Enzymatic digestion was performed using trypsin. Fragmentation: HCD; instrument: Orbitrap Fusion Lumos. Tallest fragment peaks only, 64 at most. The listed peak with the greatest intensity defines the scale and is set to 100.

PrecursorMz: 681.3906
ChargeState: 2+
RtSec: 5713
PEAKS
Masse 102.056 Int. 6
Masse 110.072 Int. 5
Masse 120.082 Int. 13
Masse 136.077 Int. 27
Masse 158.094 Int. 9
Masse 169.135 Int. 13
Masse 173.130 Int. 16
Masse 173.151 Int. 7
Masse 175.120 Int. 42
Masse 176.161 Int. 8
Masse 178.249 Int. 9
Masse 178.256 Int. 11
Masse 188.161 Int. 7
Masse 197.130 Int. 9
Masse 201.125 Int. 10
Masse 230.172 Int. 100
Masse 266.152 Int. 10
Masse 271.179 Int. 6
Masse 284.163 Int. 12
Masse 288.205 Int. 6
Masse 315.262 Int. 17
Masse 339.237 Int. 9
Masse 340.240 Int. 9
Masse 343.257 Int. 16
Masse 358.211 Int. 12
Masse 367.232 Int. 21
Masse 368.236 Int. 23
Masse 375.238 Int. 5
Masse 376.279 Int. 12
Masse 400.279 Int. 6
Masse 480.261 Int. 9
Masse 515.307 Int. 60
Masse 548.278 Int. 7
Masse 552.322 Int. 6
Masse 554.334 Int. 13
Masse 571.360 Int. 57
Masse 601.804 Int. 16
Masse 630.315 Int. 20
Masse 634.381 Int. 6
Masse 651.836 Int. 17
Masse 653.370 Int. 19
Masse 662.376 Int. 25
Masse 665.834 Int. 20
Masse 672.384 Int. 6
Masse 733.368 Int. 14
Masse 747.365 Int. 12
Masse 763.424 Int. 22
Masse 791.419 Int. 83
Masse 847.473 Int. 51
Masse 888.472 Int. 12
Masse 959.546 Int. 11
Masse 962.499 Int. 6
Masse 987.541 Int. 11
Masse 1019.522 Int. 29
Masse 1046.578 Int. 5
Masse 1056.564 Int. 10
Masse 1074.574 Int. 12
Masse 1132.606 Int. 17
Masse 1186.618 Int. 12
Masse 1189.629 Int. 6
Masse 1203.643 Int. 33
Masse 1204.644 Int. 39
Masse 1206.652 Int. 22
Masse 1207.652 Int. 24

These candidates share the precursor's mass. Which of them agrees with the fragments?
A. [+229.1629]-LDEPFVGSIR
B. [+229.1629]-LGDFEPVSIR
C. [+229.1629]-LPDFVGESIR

Option: B; peptide: [+229.1629]-LGDFEPVSIR. Count of matched b and y ions: 7 for A, 15 for B and 7 for C.

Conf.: almost certain
Interpreted peaks:
| m/z | ion |
|---|---|
| 102.056 | imm. E |
| 120.082 | imm. F |
| 158.094 | y1-NH3 |
| 169.135 | internal PV-CO |
| 173.130 | internal SI-CO |
| 175.120 | y1 |
| 197.130 | internal PV |
| 201.125 | internal SI |
| 230.172 | whole tag |
| 266.152 | internal PVS-H2O |
| 271.179 | y2-NH3 |
| 284.163 | internal PVS |
| 288.205 | y2 |
| 315.262 | a1 |
| 343.257 | b1 |
| 358.211 | y3-NH3 |
| 375.238 | y3 |
| 400.279 | b2 |
| 515.307 | b3 |
| 554.334 | y5-NH3 |
| 571.360 | y5 |
| 634.381 | a4 |
| 662.376 | b4 |
| 672.384 | precursor-H2O 2+ |
| 763.424 | a5 |
| 791.419 | b5 |
| 847.473 | y7 |
| 888.472 | b6 |
| 959.546 | a7 |
| 962.499 | y8 |
| 987.541 | b7 |
| 1019.522 | y9 |
| 1046.578 | a8 |
| 1056.564 | b8-H2O |
| 1074.574 | b8 |